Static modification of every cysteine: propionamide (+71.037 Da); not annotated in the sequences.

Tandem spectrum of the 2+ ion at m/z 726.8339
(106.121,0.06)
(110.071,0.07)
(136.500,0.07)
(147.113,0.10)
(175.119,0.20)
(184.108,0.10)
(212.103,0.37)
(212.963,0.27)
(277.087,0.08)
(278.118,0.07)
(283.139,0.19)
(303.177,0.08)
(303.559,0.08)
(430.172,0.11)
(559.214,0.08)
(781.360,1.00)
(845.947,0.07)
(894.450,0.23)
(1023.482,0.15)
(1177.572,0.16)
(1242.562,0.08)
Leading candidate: PNAM(ox)ELPSMYQR, confident
Modifications: oxidation on M4
Molecular formula: C61H97N17O20S2
Precursor mass error: -0.3 ppm
Matched intensity: 69%
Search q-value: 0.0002
Protein: Prohibitin-2 (PHB2, Q2HJ97)
Residues: 112-123
Neutral mass: 1451.653 Da
Peak labels: 175.119 [y1], 303.177 [y2], 781.360 [y6], 894.450 [y7], 1023.482 [y8], 212.103 [b2], 283.139 [b3], 430.172 [b4], 559.214 [b5], 184.108 [a2]

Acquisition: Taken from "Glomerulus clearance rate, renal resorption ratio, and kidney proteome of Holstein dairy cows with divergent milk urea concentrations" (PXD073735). The biological material was derived from Bos taurus. Sample details: strain: German Holstein; material: kidney cortex and medulla; medium: total mixed ration, 15% crude protein. Digest: trypsin. Instrument = Q Exactive HF.